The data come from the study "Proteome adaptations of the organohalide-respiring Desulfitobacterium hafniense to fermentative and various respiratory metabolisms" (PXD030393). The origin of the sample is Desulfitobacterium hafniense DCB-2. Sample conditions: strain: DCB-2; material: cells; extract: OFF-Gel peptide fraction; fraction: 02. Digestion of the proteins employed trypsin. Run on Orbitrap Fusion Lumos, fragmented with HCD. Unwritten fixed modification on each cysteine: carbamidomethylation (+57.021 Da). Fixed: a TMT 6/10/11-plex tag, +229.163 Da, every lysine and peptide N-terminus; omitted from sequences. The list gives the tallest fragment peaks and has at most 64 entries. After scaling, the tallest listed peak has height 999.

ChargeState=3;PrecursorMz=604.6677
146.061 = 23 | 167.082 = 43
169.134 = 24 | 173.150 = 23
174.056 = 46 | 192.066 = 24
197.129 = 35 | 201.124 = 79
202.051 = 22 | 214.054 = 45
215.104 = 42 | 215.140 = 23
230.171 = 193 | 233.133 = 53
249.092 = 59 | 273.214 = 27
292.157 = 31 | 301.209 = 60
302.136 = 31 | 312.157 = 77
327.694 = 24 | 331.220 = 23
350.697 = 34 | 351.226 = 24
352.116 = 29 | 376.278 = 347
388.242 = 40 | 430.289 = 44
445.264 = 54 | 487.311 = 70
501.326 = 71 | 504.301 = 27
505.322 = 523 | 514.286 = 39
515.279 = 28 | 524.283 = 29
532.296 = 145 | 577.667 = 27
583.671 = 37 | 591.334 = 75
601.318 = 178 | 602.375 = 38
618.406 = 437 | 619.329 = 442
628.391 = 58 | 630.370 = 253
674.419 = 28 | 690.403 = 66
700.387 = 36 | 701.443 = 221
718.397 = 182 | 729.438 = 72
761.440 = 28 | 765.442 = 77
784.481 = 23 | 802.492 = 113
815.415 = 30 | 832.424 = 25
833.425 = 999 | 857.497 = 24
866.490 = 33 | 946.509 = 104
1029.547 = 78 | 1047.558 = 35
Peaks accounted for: 376.278 is y1 +K, 505.322 is y2 +E, 618.406 is y3 +L, 765.442 is y4 +M[Oxidation], 866.490 is y5 +T, 301.209 is b1 +A, 388.242 is b2 +S, 445.264 is b3 +G, 532.296 is b4 +S, 619.329 is b5 +S, 718.397 is b6 +V, 833.425 is b7 +D, 946.509 is b8 +L, 1047.558 is b9 +T, 487.311 is y2-H2O, 701.443 is y4-CH4SO, 802.492 is y5-CH4SO, 514.286 is b4-H2O, 601.318 is b5-H2O, 700.387 is b6-H2O, 815.415 is b7-H2O, 1029.547 is b9-H2O, 273.214 is a1, 504.301 is a4, 591.334 is a5, 690.403 is a6, 197.129 is int. LT-H2O, 215.104 is int. VD, 215.140 is int. LT, 249.092 is int. TM[Oxidation], 302.136 is int. SVD, 230.171 is whole tag
Match: ASGSSVDLTM[Oxidation]LEK (99%)
PTMs: oxidation on M10
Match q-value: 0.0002
From protein: Extracellular solute-binding protein family 5 (Dhaf_1271, B8G1B3)
Precursor neutral mass: 1810.981 Da